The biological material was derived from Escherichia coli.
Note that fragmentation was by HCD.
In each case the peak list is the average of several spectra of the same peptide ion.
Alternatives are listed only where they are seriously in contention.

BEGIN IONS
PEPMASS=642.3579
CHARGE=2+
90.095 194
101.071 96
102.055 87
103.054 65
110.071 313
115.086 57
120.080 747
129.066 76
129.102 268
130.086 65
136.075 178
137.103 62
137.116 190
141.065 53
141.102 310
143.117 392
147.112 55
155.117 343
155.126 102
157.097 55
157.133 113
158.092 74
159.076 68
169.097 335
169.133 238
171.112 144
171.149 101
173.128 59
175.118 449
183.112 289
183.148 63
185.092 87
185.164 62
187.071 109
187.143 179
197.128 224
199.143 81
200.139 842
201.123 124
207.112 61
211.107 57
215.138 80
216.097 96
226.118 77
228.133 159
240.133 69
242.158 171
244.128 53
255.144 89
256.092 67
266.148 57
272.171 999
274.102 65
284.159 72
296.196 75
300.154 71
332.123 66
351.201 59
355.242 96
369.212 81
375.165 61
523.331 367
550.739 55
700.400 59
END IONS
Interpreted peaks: a2 = 200.139, F immonium = 120.080, y5 = 523.331, y1-H2O = 137.116, y2 = 242.158, b2 = 228.133, y1 = 155.126, y3 = 355.242, PALS internal = 369.212, IAD internal = 300.154, ADS-H2O internal = 256.092, ADS internal = 274.102, b2-NH3 = 211.107
Interpretation: NIADSFLPALSK(+8.01) (90%)
Mods: a heavy SILAC label on K12
Elemental formula: C52[13C]6H94N12[15N]2O18
Monoisotopic mass: 1282.7013 Da
Explained intensity: 29%
Protein's organism: Escherichia coli
Order taken from the database: N1-I2, A3-L7, P8-A9